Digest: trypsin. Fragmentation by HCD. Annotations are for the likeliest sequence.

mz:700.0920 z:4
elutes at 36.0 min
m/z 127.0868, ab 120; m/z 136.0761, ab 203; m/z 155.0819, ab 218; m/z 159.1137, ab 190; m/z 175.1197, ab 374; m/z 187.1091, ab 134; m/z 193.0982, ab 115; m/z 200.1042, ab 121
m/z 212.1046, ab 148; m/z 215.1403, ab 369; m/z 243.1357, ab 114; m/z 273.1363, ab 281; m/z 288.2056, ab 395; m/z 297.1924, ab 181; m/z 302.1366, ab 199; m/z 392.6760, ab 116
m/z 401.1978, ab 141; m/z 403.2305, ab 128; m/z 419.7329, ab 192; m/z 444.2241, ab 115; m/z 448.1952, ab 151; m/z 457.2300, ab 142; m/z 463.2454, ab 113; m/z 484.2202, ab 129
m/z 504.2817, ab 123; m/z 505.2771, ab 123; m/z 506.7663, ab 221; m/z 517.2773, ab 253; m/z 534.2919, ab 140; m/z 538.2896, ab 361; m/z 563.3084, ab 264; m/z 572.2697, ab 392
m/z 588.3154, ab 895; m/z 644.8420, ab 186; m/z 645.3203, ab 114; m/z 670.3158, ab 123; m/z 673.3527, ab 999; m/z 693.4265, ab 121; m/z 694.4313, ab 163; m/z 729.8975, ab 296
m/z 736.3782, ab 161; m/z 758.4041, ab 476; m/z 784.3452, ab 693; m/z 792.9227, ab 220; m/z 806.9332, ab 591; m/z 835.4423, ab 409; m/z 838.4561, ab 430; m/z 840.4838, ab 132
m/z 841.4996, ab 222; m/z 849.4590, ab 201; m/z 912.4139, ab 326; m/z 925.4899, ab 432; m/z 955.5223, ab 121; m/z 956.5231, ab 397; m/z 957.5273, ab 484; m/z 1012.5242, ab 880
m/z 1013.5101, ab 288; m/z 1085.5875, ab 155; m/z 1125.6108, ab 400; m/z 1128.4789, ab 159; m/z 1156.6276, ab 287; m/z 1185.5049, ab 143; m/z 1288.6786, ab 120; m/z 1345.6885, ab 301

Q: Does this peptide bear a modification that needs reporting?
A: None.

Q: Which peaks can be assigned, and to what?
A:
y1	175.1197
y3	403.2305
y4	517.2773
y5	588.3154
y7	838.4561
y7++	419.7329
y8	925.4899
y8++	463.2454
y9	1012.5242
y9++	506.7663
y10	1125.6108
y10++	563.3084
y11	1288.6786
y11++	644.8420
y12	1345.6885
y12++	673.3527
y13++	729.8975
y14++	758.4041
y15++	806.9332
y15+++	538.2896
y16++	835.4423
b3	457.2300
b4	572.2697
b6	784.3452
b6++	392.6760
b7	912.4139
b9	1128.4789
b10	1185.5049
b7-NH3++	448.1952
a2	273.1363
int GP-CO	127.0868
int GP	155.0819
int GPG	212.1046
int RDPD	484.2202
immonium Y	136.0761

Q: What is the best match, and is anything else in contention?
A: NWRDPDQTDGPGLGYLSSHIANVER
Probability: 0.99

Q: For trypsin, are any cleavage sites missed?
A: The enzyme failed to cut after R3, giving a count of 1.